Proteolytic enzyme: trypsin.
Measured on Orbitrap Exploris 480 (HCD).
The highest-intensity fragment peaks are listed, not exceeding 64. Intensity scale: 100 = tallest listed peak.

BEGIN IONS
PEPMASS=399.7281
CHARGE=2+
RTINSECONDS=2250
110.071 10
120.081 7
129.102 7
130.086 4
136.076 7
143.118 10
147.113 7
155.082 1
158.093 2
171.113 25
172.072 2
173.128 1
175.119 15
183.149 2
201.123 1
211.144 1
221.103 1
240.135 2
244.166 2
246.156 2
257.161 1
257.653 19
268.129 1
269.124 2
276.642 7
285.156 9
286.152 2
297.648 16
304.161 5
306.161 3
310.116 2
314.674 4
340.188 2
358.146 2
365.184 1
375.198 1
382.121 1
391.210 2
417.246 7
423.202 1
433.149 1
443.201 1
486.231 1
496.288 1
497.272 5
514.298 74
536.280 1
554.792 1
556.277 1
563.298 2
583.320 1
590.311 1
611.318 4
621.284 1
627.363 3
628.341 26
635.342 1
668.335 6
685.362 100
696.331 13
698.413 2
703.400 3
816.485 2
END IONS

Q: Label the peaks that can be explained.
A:
| m/z | ion |
|---|---|
| 143.118 | a2 |
| 158.093 | y1-NH3 |
| 171.113 | b2 |
| 172.072 | GN internal |
| 175.119 | y1 |
| 183.149 | PL-CO internal |
| 211.144 | PL internal |
| 257.161 | a3 |
| 257.653 | y4(2+) |
| 268.129 | b3-NH3 |
| 269.124 | GNP internal |
| 285.156 | b3 |
| 286.152 | y2-H2O |
| 304.161 | y2 |
| 306.161 | y5-NH3(2+) |
| 314.674 | y5(2+) |
| 340.188 | PLE internal |
| 365.184 | b4-NH3 |
| 391.210 | prec-NH3(2+) |
| 417.246 | y3 |
| 496.288 | y4-H2O |
| 497.272 | y4-NH3 |
| 514.298 | y4 |
| 611.318 | y5-NH3 |
| 628.341 | y5 |
| 668.335 | y6-NH3 |
| 685.362 | y6 |

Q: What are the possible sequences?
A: IGNPLER
Assignment confidence: near certain, 99%